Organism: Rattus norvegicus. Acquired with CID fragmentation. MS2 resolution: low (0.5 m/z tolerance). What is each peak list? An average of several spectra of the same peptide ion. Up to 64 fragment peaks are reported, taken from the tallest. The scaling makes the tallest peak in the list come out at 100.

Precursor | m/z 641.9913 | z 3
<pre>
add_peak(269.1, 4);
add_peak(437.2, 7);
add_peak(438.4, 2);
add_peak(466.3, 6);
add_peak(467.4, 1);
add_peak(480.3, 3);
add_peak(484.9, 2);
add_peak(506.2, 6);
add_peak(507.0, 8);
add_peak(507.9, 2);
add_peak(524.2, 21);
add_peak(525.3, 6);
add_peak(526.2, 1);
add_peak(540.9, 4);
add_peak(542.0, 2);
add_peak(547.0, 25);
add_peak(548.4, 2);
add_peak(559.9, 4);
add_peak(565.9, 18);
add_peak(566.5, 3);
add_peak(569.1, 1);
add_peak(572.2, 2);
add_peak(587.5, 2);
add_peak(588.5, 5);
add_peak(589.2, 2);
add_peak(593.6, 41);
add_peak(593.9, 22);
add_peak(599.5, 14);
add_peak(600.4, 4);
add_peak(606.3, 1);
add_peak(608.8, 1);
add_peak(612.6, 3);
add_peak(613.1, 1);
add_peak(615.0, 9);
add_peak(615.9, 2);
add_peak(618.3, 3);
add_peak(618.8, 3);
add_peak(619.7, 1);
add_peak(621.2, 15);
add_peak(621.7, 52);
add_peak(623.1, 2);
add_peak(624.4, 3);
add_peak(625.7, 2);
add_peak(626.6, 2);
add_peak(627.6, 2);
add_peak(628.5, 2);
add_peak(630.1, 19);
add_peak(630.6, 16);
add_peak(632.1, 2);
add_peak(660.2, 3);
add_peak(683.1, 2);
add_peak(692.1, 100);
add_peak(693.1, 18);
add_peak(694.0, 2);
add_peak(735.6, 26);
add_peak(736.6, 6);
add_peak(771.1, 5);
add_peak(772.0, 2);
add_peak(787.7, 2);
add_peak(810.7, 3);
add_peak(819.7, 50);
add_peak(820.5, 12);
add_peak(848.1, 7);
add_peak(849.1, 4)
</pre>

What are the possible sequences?
AGTGPASPSADAM(+15.99)TVKPPPR, probability 99%

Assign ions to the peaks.
b13++ or y17+++ at 565.9, y5+ at 593.9, y11++ at 599.5, y13++ at 692.1, y14++ at 735.6, y16++ at 819.7